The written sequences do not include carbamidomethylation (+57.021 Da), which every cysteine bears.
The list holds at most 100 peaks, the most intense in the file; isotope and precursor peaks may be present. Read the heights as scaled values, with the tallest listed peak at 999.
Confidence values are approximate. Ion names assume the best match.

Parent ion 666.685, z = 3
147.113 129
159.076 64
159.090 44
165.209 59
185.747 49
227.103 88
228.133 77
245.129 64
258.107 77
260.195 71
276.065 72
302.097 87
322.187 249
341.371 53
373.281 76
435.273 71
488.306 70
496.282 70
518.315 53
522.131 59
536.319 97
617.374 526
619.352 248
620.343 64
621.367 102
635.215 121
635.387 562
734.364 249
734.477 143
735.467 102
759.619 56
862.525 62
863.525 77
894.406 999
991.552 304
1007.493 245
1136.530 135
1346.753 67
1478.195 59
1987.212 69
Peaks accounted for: y1+ 147.113 | y2+ 260.195 | y3+ 373.281 | y4+ 488.306 | y5+ 619.352 | y6+ 734.364 | y7+ 894.406 | y8+ 1007.493 | y9+ 1136.530 | b3+ 322.187 | b4+ 435.273 | b5+ 536.319 | b6+ 635.387 | b8+ 862.525 | b9+ 991.552 | b9++ 496.282 | b5-H2O+ 518.315 | b6-H2O+ 617.374 | int(VQ) 228.133 | int(QE) 258.107 | int(CD) 276.065 | int(CDMD) 522.131
Peptide call: LAHLTVVQELCDMDLLK
Match confidence: high, 99%
Modified residues: only the fixed ones; Molecular formula: C87H148N22O27S2; Intensity explained: 77%; Bonds covered: 13 of 16; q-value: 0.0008; From protein: Vitellogenin (NEMVEDRAFT_v1g205229, A7S177); Observed mass: 1997.033 Da; Specificity: one end was not made by the enzyme; Stretches of unproven order: L1-H3, V7-Q8

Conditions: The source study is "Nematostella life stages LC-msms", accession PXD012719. Sample origin: Nematostella vectensis. Proteolysis: trypsin. Spectra from Q Exactive. Fragment peaks have been charge-reduced to 1+ wherever their charge could be determined.